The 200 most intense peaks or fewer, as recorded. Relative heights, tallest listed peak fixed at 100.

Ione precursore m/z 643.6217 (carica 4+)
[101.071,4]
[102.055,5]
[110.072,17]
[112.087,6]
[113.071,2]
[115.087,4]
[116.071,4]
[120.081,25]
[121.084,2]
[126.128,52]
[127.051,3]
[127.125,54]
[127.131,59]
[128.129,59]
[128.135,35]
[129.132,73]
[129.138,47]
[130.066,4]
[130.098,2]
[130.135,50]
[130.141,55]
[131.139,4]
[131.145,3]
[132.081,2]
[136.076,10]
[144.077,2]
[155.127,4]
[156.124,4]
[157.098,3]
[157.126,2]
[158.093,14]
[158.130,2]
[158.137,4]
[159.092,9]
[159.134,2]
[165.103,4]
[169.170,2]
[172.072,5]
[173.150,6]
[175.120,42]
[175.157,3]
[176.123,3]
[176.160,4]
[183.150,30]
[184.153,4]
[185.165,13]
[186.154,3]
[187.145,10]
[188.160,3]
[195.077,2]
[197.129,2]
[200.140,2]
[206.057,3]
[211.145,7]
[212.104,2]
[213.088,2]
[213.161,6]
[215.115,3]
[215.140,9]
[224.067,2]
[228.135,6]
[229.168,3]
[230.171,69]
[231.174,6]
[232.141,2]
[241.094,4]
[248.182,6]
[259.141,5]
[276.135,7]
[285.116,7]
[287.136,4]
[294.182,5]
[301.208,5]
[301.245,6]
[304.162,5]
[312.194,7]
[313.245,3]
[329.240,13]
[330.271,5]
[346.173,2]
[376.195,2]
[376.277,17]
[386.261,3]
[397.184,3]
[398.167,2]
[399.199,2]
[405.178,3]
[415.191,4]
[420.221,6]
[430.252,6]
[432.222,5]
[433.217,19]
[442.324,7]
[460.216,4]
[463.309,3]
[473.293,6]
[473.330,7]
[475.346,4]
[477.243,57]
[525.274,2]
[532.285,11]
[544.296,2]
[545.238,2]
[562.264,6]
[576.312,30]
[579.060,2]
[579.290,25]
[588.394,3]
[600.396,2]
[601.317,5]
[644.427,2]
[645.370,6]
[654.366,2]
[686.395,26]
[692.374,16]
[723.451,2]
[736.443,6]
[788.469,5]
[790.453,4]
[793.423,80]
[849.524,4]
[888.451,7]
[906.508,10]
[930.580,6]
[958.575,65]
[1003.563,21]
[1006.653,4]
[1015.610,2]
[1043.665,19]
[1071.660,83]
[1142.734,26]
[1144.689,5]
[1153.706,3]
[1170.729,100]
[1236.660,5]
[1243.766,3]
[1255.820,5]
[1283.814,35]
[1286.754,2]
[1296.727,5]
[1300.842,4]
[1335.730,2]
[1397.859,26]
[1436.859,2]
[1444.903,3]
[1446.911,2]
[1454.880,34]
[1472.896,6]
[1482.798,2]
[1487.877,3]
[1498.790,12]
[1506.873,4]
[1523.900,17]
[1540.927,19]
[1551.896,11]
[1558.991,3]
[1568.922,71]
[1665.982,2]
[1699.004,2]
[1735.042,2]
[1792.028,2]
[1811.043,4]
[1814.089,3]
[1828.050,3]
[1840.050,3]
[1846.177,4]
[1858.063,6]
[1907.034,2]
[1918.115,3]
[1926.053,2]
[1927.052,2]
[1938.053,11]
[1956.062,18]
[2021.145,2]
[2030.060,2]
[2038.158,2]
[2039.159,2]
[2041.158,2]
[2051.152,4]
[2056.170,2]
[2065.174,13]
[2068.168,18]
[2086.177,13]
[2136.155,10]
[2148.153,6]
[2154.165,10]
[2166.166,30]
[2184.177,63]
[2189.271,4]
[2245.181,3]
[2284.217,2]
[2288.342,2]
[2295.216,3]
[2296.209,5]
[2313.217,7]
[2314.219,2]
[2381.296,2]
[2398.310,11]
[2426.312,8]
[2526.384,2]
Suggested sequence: [+229.1629]-AENGK[+229.1629]LVINGNPITIFQER (very high, 99%)
PTMs: a TMT 6/10/11-plex tag on the N-terminus and a TMT 6/10/11-plex tag on K5
Formula: C109[13C]8H193N29[15N]2O33
Precursor error: -0.4 ppm
Share of listed intensity explained: 65%
Bond coverage: 18 of 18
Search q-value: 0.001
From protein: Glyceraldehyde-3-phosphate dehydrogenase (GAPDH, P04406)
Position in protein: 62-80
Neutral mass: 2570.458 Da
Stretches of unproven order: none
Marked peaks:
m/z 1170.729: b7
m/z 1071.660: b6
m/z 793.423: y6
m/z 129.132: reporter ion
m/z 1568.922: b11
m/z 230.171: tag ion
m/z 958.575: b5
m/z 127.131: reporter ion
m/z 128.129: reporter ion
m/z 130.141: reporter ion
m/z 127.125: reporter ion
m/z 126.128: reporter ion
m/z 130.135: reporter ion
m/z 129.138: reporter ion
m/z 175.120: y1
m/z 128.135: reporter ion
m/z 1283.814: b8
m/z 1454.880: b10
m/z 183.150: int. PI-28
m/z 1397.859: b9
m/z 1142.734: a7
m/z 120.081: imm. F
m/z 579.290: y4
m/z 1003.563: y8
m/z 1043.665: a6
m/z 1540.927: a11
m/z 692.374: y5
m/z 158.093: y1-17
m/z 185.165: int. LV-28
m/z 1551.896: b11-17
m/z 906.508: y7
m/z 187.145: int. IT-28
m/z 215.140: int. IT
m/z 211.145: int. PI
m/z 276.135: int. FQ
m/z 312.194: int. PIT
m/z 228.135: int. IN
m/z 231.174: tag ion iso1
m/z 213.161: int. LV
m/z 430.252: b2
m/z 930.580: a5
m/z 112.087: imm. R-17
m/z 562.264: y4-17
m/z 294.182: int. PIT-18
m/z 172.072: int. NG
m/z 301.208: b1
m/z 304.162: y2
m/z 432.222: y3
m/z 102.055: imm. E
m/z 601.317: b4
m/z 1255.820: a8
m/z 287.136: y2-17
m/z 415.191: y3-17
m/z 101.071: imm. Q
m/z 184.153: int. PI-28 iso1
m/z 131.139: reporter ion
m/z 176.123: y1 iso1
m/z 131.145: reporter ion
m/z 1153.706: b7-17
m/z 405.178: int. FQE
m/z 399.199: int. INGN
m/z 1436.859: b10-18
m/z 121.084: imm. F iso1
m/z 200.140: int. IN-28
m/z 544.296: b3
m/z 1665.982: b12
m/z 144.077: int. NG-28
m/z 197.129: int. IT-18
m/z 212.104: int. NP

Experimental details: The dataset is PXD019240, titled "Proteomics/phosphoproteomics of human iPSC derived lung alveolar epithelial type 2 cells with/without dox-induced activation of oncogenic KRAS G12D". Sample: Homo sapiens. Sample details: strain: iPSC line with NKX2-1 GFP and SFTPC tdTomato reporters; material: iPSC-derived alveolar epithelial type 2 cells; genotype: doxycycline-inducible KRAS G12D in AAVS1; extract: whole proteome; tmt mix: doxycycline vs vehicle. Digestion was done with trypsin. Instrument of acquisition: Q Exactive HF-X. Multiply charged fragments may be listed at their singly charged m/z, since the data were charge-deconvoluted.